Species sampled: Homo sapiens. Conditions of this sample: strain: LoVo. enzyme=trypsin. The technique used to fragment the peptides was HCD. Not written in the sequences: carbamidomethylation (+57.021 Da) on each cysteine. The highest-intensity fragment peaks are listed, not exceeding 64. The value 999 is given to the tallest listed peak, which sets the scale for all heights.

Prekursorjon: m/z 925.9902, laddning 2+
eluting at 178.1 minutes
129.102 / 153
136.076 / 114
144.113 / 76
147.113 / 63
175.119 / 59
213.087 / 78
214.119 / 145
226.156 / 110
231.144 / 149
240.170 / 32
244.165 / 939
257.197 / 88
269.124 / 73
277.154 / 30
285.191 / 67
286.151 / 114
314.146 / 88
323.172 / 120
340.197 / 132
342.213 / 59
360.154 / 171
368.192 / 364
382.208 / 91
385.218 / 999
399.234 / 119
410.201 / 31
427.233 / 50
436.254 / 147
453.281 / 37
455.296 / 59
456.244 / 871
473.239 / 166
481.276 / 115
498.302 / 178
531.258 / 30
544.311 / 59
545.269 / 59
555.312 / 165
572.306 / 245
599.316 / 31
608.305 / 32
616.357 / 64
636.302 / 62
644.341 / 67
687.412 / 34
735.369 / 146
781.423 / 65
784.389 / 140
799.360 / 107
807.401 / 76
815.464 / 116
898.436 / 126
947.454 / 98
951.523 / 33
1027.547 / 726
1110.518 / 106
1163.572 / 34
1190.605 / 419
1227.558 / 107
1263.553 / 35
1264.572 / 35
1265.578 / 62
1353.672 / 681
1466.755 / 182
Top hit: VNK[+43.0058]IYYPDFIVPDPK (0.50) / [+43.0058]-VNKIYYPDFIVPDPK (0.50)
Ions assigned (top candidate): 385.218 b(3)+; 244.165 y(2)+; 456.244 y(4)+; 1027.547 y(9)+; 1353.672 y(11)+; 1190.605 y(10)+; 368.192 b(3)-NH3+; 572.306 int PDFIV; 1466.755 y(12)+; 498.302 b(4)+; 360.154 int PDF; 473.239 int PDFI; 555.312 y(5)+; 129.102 y(1)-H2O+; 214.119 b(2)+; 399.234 y(7)-H2O++; 815.464 y(7)+; 481.276 b(4)-NH3+; 286.151 int NK[+43.0058]; 136.076 imm. Y; 226.156 y(2)-H2O+; 257.197 int K[+43.0058]I-CO; 213.087 int PD; 807.401 b(6)-NH3+; 285.191 int K[+43.0058]I; 644.341 b(5)-NH3+; 147.113 y(1)+; 277.154 int IY